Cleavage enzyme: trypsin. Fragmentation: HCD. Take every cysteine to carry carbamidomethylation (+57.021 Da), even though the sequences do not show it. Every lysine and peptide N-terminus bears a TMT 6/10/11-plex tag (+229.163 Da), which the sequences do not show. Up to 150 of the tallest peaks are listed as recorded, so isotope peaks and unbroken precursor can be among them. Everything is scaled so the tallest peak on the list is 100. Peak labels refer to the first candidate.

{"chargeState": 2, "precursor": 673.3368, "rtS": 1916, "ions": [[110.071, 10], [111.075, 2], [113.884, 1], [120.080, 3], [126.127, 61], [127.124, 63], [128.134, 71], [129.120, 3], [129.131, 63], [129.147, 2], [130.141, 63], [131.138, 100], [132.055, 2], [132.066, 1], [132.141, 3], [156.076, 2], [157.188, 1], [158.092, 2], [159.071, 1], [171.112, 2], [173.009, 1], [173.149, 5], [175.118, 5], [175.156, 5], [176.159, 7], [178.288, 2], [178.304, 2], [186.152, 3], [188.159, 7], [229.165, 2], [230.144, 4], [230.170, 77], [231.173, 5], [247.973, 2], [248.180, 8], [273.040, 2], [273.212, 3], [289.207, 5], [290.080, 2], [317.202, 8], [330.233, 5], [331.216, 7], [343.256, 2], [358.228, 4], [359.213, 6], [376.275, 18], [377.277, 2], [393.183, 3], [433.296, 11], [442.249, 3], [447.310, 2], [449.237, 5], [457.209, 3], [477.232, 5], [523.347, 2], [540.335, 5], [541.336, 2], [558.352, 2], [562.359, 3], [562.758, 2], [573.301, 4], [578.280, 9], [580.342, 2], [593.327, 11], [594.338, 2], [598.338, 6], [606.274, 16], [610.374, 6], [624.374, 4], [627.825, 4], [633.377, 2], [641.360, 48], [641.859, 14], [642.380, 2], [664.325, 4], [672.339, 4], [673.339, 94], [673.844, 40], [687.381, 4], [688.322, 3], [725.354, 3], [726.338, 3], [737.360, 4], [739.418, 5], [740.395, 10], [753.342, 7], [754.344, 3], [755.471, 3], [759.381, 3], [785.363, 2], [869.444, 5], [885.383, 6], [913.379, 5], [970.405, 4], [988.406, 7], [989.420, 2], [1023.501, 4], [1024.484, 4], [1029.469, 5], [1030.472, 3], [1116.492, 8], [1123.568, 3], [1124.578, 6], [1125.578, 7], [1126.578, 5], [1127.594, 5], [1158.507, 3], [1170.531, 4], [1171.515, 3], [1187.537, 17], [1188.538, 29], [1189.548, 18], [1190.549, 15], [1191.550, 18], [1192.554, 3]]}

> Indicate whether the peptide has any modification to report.
None.

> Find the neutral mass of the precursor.
From (m/z − 1.00728) × 2 we get 1344.659 Da.

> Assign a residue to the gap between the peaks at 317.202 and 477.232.
Taking the difference yields 160.030, in agreement with cysteine (C) with carbamidomethylation, residue mass 160.031.

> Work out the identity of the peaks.
  120.080 immonium F
  126.127 reporter
  127.124 reporter
  128.134 reporter
  129.131 reporter
  130.141 reporter
  131.138 reporter
  132.141 reporter isotope
  230.170 intact tag
  231.173 intact tag isotope
  289.207 a1
  317.202 b1
  376.275 y1
  377.277 y1 isotope
  433.296 y2
  449.237 a2
  477.232 b2
  578.280 a3
  593.327 y3
  606.274 b3
  664.325 parent-H2O^2
  673.339 parent^2
  673.844 parent^2 isotope
  740.395 y4
  753.342 b4
  754.344 b4 isotope
  869.444 y5
  885.383 a5
  913.379 b5
  1029.469 y6
  1030.472 y6 isotope

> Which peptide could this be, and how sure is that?
* SCEFCGK	99%